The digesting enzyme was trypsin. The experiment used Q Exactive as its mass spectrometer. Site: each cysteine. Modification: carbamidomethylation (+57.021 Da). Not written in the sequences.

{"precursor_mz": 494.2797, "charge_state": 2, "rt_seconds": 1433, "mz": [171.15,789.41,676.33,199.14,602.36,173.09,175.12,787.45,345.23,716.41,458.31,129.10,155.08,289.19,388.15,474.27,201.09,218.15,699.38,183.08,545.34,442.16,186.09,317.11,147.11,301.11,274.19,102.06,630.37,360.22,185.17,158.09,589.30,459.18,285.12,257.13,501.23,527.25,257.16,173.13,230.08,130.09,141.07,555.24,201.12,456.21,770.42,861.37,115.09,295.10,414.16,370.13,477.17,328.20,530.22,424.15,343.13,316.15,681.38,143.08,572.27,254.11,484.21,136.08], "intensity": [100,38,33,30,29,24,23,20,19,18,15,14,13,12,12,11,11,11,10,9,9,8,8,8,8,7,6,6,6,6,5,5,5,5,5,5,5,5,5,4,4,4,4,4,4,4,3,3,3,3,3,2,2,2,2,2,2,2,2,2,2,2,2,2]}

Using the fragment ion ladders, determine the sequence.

Precursor m/z = 494.2797, charge = 2+, neutral mass = 986.545 Da.

The y-ion series, read from the C-terminus, with a start of 19.018 (water plus a proton):
y1 147.11: +128.09 = K
y2 218.15: +71.04 = A
y3 289.19: +71.04 = A
y4 360.22: +71.03 = A
y5 474.27: +114.05 = N
y6 589.30: +115.03 = D
y7 676.33: +87.03 = S
y8 789.41: +113.08 = L/I
End of the y ladder to MH+: 198.14 = maybe V + V

That gives [198.14 Da]LSDNAAAK; these steps do not settle the rest. L is written for L/I.

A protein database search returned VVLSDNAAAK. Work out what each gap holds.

VV weighs 198.137, for the gap of 198.14.
The peptide's calculated mass is 986.540 Da.

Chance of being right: 0.99
What each peak is: 115.09: int(AA-CO) | 129.10: y(1)-H2O | 130.09: y(1)-NH3 | 143.08: int(AA) | 147.11: y(1) | 158.09: int(NA-CO) | 171.15: a(2) | 186.09: int(NA) | 199.14: b(2) | 201.12: y(2)-NH3 | 218.15: y(2) | 230.08: int(DN) | 257.13: int(NAA) | 289.19: y(3) | 301.11: int(DNA) | 316.15: int(LSD) | 317.11: int(SDN) | 360.22: y(4) | 388.15: int(SDNA) | 474.27: y(5) | 572.27: y(6)-NH3 | 589.30: y(6) | 676.33: y(7) | 789.41: y(8)
Apparently also in the isolation window: EAANGSLAVR, 2+, precursor 494.27. Ions: 175.12: y(1) | 201.09: b(2) | 274.19: y(2) | 345.23: y(3) | 458.31: y(4) | 530.22: b(6) | 545.34: y(5) | 602.36: y(6) | 716.41: y(7) | 787.45: y(8)